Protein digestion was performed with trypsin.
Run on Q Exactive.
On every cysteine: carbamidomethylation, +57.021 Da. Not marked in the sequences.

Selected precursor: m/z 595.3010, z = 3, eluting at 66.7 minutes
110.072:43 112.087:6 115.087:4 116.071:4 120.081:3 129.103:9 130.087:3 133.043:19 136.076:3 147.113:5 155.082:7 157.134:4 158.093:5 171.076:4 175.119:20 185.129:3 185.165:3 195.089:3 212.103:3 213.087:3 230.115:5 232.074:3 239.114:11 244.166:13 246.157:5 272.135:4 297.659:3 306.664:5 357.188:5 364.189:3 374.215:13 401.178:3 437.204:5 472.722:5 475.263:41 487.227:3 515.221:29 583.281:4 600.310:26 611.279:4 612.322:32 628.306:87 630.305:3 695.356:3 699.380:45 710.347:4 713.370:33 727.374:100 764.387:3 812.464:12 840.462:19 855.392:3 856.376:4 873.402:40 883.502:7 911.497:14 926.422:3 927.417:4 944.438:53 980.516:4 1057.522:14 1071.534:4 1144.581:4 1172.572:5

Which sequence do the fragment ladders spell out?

Charge 3+ and m/z 595.3010 put the neutral mass of the precursor at 1782.881 Da.

y series, read from the C-terminus, starting from water plus a proton (19.018):
y1 175.119: +156.101 = R
y2 246.157: +71.038 = A
y3 374.215: +128.058 = Q
y4 475.263: +101.048 = T
y5 612.322: +137.059 = H
y6 713.370: +101.048 = T
y7 873.402: +160.032 = C(+57.02)
y8 944.438: +71.036 = A
y9 1057.522: +113.084 = L/I
Last y ion to whole peptide (MH+): 726.37 = an unresolved gap

b ladder, starting at 1.007 for a proton, read from the N-terminus:
b2 272.135: +271.128 = a gap that fits D + R (order open)
b3 401.178: +129.043 = E
b ion 515.221: +114.043 = a mass that would fit N, or G + G
b ion 628.306: +113.085 = L/I
b ion 727.374: +99.068 = V
b ion 840.462: +113.088 = L/I
b ion 911.497: +71.035 = A
b ion 1071.534: +160.037 = C(+57.02)
b ion 1172.572: +101.038 = T

Partial sequence: [gap 271.128]E[gap 114.043]LVLACTHTQAR. Read L as L or I.

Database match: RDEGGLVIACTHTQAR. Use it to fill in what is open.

- RD: calculated 271.128, observed 271.128
- GG: calculated 114.043, observed 114.043
Whole peptide: calculated 1782.880 Da, measured 1782.881.

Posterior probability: 99%
Peak labels: 110.072 is H immonium, 112.087 is R-NH3 immonium, 133.043 is C(cam) immonium, 157.134 is internal-IA-CO, 158.093 is y1-NH3, 175.119 is y1, 185.129 is internal-IA, 212.103 is internal-TQ-H2O, 230.115 is internal-TQ, 232.074 is internal-AC, 239.114 is internal-TH, 246.157 is y2, 272.135 is b2, 297.659 is y5-H2O++, 306.664 is y5++, 357.188 is y6++, 364.189 is b7++, 374.215 is y3, 401.178 is b3, 437.204 is y7++, 472.722 is y8++, 475.263 is y4, 487.227 is a5, 515.221 is b5, 600.310 is a6, 611.279 is b6-NH3, 612.322 is y5, 628.306 is b6, 695.356 is y6-H2O, 699.380 is a7, 710.347 is b7-NH3, 713.370 is y6, 727.374 is b7, 812.464 is a8, 840.462 is b8, 855.392 is y7-H2O, 856.376 is y7-NH3, 873.402 is y7, 883.502 is a9, 911.497 is b9, 926.422 is y8-H2O, 927.417 is y8-NH3, 944.438 is y8, 1057.522 is y9, 1071.534 is b10, 1144.581 is a11, 1172.572 is b11